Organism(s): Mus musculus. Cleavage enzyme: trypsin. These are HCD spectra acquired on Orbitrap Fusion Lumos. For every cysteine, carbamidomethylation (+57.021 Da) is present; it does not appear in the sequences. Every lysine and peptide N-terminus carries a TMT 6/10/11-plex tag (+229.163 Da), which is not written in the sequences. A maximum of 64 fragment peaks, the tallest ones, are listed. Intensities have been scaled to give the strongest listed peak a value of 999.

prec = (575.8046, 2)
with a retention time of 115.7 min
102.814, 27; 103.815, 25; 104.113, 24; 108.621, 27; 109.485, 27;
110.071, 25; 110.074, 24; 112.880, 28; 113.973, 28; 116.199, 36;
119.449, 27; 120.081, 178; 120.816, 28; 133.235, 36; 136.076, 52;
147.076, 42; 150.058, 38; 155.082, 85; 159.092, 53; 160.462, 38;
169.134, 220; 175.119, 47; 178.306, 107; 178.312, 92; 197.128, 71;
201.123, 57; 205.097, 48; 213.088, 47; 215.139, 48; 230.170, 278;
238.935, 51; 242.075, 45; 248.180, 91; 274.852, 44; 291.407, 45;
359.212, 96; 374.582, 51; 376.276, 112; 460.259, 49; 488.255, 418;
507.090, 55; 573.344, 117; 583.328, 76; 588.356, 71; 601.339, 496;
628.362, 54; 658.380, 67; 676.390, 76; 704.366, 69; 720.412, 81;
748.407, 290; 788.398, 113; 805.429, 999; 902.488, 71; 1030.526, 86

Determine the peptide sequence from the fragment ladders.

Precursor m/z 575.8046, charge 2+, neutral mass 1149.595 Da.

b series read N-terminus first; origin at a proton (1.007):
b1 359.212: +358.205 = E with the terminal +229.16
b2 488.255: +129.043 = E
b3 601.339: +113.084 = L/I
b4 748.407: +147.068 = F
b5 805.429: +57.022 = G
b6 902.488: +97.059 = P
From the last b ion to the whole peptide (MH+, less water): 230.10 = tentatively E + T, or M + V, order unknown

Result: EELFGP{230.10}, incomplete where a mass is shown. I and L are not distinguished.

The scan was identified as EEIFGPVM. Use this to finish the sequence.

The gap of 230.10 is VM, calculated 230.109.
The whole peptide comes to 1149.594 Da, against 1149.595 measured.

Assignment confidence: almost certain, 99%
Fragment ions:
y(1) 150.058
b(1) 359.212
b(2) 488.255
b(3) 601.339
b(4) 748.407
b(5) 805.429
b(6) 902.488
b(3)-H2O 583.328
a(2) 460.259
a(3) 573.344
a(4) 720.412
int GP 155.082
int PV-CO 169.134
int PV 197.128
int FG 205.097
imm(F) 120.081
tag ion 230.170